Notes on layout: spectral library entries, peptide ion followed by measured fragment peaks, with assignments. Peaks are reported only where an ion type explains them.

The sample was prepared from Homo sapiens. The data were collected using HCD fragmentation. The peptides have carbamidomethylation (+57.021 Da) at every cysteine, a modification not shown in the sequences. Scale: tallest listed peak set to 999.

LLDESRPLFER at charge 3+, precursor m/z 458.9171
#1 (112.087 52) <R-NH3 immonium>
#2 (120.081 91) <F immonium>
#3 (158.092 120) <y1-NH3+>
#4 (175.119 662) <y1+>
#5 (199.180 851) <a2+>
#6 (217.082 126) <internal ES>
#7 (227.175 109) <b2+>
#8 (245.077 95) <internal DE>
#9 (331.187 66) <y5++>
#10 (451.229 87) <y3+>
#11 (452.753 693) <y7++>
#12 (488.208 83) <internal DESR>
#13 (517.275 496) <y8++>
#14 (566.279 95) <y9-NH3++>
#15 (574.788 999) <y9++>
#16 (631.329 441) <y10++>
#17 (661.365 616) <y5+>
#18 (887.470 91) <y7-NH3+>
Est. probability: 99%

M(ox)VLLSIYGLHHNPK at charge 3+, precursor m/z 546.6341
#1 (110.072 148) <H immonium>
#2 (129.103 152) <y1-H2O+>
#3 (136.076 356) <Y immonium>
#4 (173.129 436) <internal LS-CO>
#5 (199.181 511) <internal LL-CO>
#6 (201.123 156) <internal LS>
#7 (219.117 999) <a2+>
#8 (226.156 144) <y2-H2O+>
#9 (227.175 147) <internal LL>
#10 (244.166 419) <y2+>
#11 (247.112 204) <b2+>
#12 (296.199 193) <b3-CH4SO+>
#13 (358.209 182) <y3+>
#14 (360.197 412) <b3+>
#15 (483.252 354) <y8++>
#16 (583.313 648) <y10++>
#17 (632.321 152) <y5+>
#18 (639.851 538) <y11++>
#19 (746.390 367) <b13++>
#20 (802.429 490) <y7+>
#21 (965.499 650) <y8+>
Est. probability: 99%

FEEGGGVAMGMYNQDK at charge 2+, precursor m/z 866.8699
#1 (120.081 442) <F immonium>
#2 (129.102 127) <y1-H2O+>
#3 (136.076 136) <Y immonium>
#4 (147.113 126) <y1+>
#5 (244.093 91) <internal QD>
#6 (249.123 593) <a2+>
#7 (277.118 544) <b2+>
#8 (372.190 123) <y3-H2O+>
#9 (406.161 130) <b3+>
#10 (504.244 246) <y4+>
#11 (648.298 170) <a7+>
#12 (667.307 268) <y5+>
#13 (676.295 124) <b7+>
#14 (798.352 98) <y6+>
#15 (855.366 781) <y7+>
#16 (986.408 574) <y8+>
#17 (1057.443 999) <y9+>
#18 (1156.510 166) <y10+>
#19 (1213.547 315) <y11+>
#20 (1270.559 154) <y12+>
#21 (1327.582 345) <y13+>
#22 (1456.622 206) <y14+>
Est. probability: 99%